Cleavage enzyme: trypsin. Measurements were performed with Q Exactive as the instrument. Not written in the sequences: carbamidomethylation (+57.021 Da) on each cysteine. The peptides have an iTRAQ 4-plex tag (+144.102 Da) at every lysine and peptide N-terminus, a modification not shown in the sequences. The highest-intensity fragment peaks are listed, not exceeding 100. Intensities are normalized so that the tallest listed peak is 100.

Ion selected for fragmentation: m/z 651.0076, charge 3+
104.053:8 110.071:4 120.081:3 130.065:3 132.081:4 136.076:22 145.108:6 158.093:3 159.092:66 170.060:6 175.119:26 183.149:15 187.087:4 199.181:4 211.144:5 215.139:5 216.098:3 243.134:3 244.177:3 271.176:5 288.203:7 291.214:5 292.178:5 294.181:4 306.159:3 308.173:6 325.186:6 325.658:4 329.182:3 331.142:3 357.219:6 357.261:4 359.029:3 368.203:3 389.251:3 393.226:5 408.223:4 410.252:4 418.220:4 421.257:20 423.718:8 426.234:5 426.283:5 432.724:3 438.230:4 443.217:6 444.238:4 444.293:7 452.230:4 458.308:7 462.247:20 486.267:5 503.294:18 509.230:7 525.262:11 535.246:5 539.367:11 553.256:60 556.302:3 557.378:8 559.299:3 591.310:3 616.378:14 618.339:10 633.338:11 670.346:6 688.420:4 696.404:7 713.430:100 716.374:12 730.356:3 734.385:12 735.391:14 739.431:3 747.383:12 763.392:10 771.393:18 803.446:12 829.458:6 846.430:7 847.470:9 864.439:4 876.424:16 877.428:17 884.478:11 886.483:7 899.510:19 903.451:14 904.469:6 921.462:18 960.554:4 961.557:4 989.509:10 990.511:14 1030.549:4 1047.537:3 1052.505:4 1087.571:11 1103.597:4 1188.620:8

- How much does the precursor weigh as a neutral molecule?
  1950.001 Da, which is the difference m/z − 1.00728 multiplied by 3.

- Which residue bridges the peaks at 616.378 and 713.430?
  Delta = 97.052; match: proline (P) (residue mass 97.053).

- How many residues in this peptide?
  Length: 15 residues.

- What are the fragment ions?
  immonium M at 104.053 | immonium F at 120.081 | intact tag at 145.108 | y1-NH3 at 158.093 | immonium W at 159.092 | y1 at 175.119 | internal PL-CO at 183.149 | internal PL at 211.144 | internal LT at 215.139 | internal NT at 216.098 | y2-NH3 at 271.176 | y2 at 288.203 | b1 at 292.178 | internal PIN at 325.186 | internal INT at 329.182 | y6++ at 357.219 | y3 at 389.251 | b2 at 393.226 | internal PINT at 426.234 | y4-NH3 at 486.267 | y4 at 503.294 | a3 at 525.262 | b3-H2O at 535.246 | b3 at 553.256 | y5 at 616.378 | y6-NH3 at 696.404 | y6 at 713.430 | b5 at 763.392 | b6-H2O at 846.430 | b6 at 864.439 | y7 at 899.510 | b7-H2O at 903.451 | b7 at 921.462 | y8 at 1030.549 | b8 at 1052.505 | y9 at 1087.571 | y10 at 1188.620

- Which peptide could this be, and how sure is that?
  FTCPLTGMWPINTLR (very high, 99%)